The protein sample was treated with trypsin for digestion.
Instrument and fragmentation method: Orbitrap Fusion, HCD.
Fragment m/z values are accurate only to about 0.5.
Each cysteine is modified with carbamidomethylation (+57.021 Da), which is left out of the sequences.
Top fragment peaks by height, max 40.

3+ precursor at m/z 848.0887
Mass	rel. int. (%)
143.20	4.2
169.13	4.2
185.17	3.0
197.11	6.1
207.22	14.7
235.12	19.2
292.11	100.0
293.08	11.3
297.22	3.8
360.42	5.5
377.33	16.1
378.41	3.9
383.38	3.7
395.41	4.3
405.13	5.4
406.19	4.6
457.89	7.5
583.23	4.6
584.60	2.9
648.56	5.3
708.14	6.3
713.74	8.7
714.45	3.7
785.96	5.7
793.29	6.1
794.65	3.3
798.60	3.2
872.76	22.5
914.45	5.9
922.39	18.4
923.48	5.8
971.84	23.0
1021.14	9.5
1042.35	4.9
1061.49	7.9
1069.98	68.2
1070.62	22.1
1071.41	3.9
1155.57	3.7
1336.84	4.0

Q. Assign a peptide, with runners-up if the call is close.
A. SFGLPVVVGVNHFFQDTDAEHAR, secure, 99%

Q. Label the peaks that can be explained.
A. 383.38 (y3) | 914.45 (y8) | 457.89 (y8^2+) | 1042.35 (y9) | 794.65 (y13^2+) | 922.39 (y16^2+) | 1021.14 (y18^2+) | 1069.98 (y19^2+) | 713.74 (y19^3+) | 235.12 (b2) | 292.11 (b3) | 405.13 (b4) | 207.22 (a2) | 377.33 (a4) | 872.76 (b16^2+ or y15^2+) | 971.84 (y17^2+ or b18-18^2+)

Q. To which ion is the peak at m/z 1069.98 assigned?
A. m/z 1069.98 is labelled y19^2+, which refers to the last 19 residues (PVVVGVNHFFQDTDAEHAR), charge 2+.

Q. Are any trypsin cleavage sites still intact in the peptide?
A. No site was missed.

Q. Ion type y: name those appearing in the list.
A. y3, y8, y9, y13, y16, y18 and y19.